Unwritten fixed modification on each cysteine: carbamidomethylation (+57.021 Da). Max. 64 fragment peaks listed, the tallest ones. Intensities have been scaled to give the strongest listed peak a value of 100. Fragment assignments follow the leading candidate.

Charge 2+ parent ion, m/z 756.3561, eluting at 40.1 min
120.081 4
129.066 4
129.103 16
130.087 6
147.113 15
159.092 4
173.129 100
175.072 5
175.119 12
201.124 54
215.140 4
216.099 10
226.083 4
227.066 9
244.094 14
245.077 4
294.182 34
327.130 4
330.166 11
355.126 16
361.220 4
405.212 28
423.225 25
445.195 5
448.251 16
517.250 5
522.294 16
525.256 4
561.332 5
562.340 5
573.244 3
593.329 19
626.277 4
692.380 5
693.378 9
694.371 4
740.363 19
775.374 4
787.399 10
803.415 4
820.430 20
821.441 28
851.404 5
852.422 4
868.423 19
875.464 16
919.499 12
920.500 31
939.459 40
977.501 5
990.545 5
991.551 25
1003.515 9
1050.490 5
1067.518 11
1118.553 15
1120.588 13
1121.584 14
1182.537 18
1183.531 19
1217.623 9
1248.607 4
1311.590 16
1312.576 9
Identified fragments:
y1+ +K	147.11
y2+ +F	294.18
y3+ +E	423.23
y4+ +V	522.29
y5+ +A	593.33
y6+ +M[Oxidation]	740.36
y7+ +Q	868.42
y8+ +A	939.46
y9+ +Q	1067.52
y10+ +D	1182.54
y11+ +E	1311.59
b2+ +SL	201.12
b3+ +E	330.17
b4+ +D	445.20
b5+ +Q	573.24
y1-H2O+	129.10
y1-NH3+	130.09
y3-H2O+	405.21
y7-NH3+	851.40
y8-CH4SO+	875.46
y9-CH4SO+	1003.52
y9-NH3+	1050.49
y9-H2O++	525.26
y10-CH4SO+	1118.55
b6-H2O+	626.28
a2+	173.13
internal-DQ-CO	216.10
internal-ED-H2O	227.07
internal-DQ	244.09
internal-ED	245.08
imm(F)	120.08
y10+ isotope	1183.53
Suggested sequence: SLEDQAQM[Oxidation]AVEFK (confident)
Elemental formula: C64H102N16O24S
Monoisotopic mass: 1510.6974 Da
Precursor mass error: +0.2 ppm
Explained intensity: 66%
Bond coverage: 11 of 12
Protein match: Hyaluronidase-1 (HYAL1, Q12794)
Organism: Homo sapiens

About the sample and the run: This sample is of Homo sapiens origin. Fragmentation mode: HCD.